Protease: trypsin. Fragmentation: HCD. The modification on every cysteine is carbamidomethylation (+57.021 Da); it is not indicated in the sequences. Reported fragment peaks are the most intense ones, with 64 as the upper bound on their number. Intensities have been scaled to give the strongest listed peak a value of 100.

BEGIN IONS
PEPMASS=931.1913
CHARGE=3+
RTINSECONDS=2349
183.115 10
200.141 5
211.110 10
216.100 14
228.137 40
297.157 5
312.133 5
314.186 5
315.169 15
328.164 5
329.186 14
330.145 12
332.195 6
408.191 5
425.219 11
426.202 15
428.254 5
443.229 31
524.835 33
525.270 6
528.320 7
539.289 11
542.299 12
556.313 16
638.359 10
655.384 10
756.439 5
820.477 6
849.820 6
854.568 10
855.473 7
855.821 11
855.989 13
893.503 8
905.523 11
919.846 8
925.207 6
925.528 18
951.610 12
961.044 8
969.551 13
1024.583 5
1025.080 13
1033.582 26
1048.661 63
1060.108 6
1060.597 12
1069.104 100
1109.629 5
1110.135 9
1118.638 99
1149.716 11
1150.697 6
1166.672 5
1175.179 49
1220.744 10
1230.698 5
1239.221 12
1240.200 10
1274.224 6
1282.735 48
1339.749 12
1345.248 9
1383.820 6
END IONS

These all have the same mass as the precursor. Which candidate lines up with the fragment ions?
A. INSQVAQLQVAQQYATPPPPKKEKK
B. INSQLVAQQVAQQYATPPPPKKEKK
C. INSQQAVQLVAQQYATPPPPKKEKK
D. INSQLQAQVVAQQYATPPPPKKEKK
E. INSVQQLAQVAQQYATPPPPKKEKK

Result: B, INSQLVAQQVAQQYATPPPPKKEKK. Ion matches (b and y): 19 for A, 23 for B, 17 for C, 19 for D and 17 for E.

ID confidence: 0.99
What each peak is: 951.61 -> y8 | 1048.66 -> y9 +P | 524.84 -> y9++ | 1149.72 -> y10 +T | 1220.74 -> y11 +A | 1383.82 -> y12 +Y | 756.44 -> y13++ +Q | 820.48 -> y14++ +Q | 855.99 -> y15++ +A | 905.52 -> y16++ +V | 969.55 -> y17++ +Q | 1033.58 -> y18++ +Q | 1069.10 -> y19++ +A | 1118.64 -> y20++ +V | 1175.18 -> y21++ +L | 1239.22 -> y22++ +Q | 1282.74 -> y23++ +S | 1339.75 -> y24++ +N | 893.50 -> y24+++ | 228.14 -> b2 +IN | 315.17 -> b3 +S | 443.23 -> b4 +Q | 556.31 -> b5 +L | 655.38 -> b6 +V | 961.04 -> y17-NH3++ | 1024.58 -> y18-H2O++ | 1025.08 -> y18-NH3++ | 1060.60 -> y19-NH3++ | 1109.63 -> y20-H2O++ | 1166.67 -> y21-NH3++ | 1230.70 -> y22-NH3++ | 1274.22 -> y23-NH3++ | 211.11 -> b2-NH3 | 297.16 -> b3-H2O | 425.22 -> b4-H2O | 426.20 -> b4-NH3 | 539.29 -> b5-NH3 | 638.36 -> b6-NH3 | 200.14 -> a2 | 528.32 -> a5 | 925.53 -> p-NH3+++ | 216.10 -> internal-SQ | 312.13 -> internal-NSQ-H2O | 328.16 -> internal-AQQ | 329.19 -> internal-SQL | 330.15 -> internal-NSQ | 428.25 -> internal-SQLV | 1110.14 -> y20-H2O++ isotope